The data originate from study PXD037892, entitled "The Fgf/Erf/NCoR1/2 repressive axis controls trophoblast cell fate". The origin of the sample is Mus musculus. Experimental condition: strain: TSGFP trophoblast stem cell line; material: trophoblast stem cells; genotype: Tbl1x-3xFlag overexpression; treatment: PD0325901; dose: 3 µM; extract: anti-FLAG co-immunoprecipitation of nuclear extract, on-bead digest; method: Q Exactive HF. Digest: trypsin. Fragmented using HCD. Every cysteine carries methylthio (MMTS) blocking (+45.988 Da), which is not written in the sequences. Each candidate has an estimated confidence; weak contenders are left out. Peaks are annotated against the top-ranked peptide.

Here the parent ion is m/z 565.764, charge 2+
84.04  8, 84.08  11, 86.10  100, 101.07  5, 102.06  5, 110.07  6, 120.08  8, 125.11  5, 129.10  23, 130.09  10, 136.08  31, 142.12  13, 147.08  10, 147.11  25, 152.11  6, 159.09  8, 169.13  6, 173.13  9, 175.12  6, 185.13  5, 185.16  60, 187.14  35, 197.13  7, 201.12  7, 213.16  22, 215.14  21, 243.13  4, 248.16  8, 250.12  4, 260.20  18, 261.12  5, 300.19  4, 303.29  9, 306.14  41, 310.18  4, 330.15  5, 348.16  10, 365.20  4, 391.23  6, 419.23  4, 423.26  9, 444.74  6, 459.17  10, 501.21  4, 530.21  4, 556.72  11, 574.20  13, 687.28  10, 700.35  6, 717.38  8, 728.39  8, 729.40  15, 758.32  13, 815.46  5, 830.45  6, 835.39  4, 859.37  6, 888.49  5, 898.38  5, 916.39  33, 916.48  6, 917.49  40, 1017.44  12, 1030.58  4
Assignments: 84.08 [Imm-K-NH3] | 86.10 [Imm-L/I] | 129.10 [y1-H2O] | 130.09 [y1-NH3] | 136.08 [Imm-Y] | 147.11 [y1] | 185.13 [internal AI] | 187.14 [a2] | 197.13 [b2-H2O] | 215.14 [b2] | 310.18 [y2] | 459.17 [y3] | 574.20 [y4] | 687.28 [y5] | 758.32 [y6] | 859.37 [y7] | 898.38 [y8-H2O] | 916.39 [y8] | 1017.44 [y9]
Candidates:
1. LTGTAIDCYK, very strong, 99%
Modified residues: only the fixed ones; Chemical formula: C48H79N11O16S2; Calculated mass: 1129.5148 Da; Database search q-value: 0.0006; Protein: Pre-mRNA-splicing factor 38A (Prpf38a, Q4FK66); Protein's organism: Mus musculus; Order taken from the database: none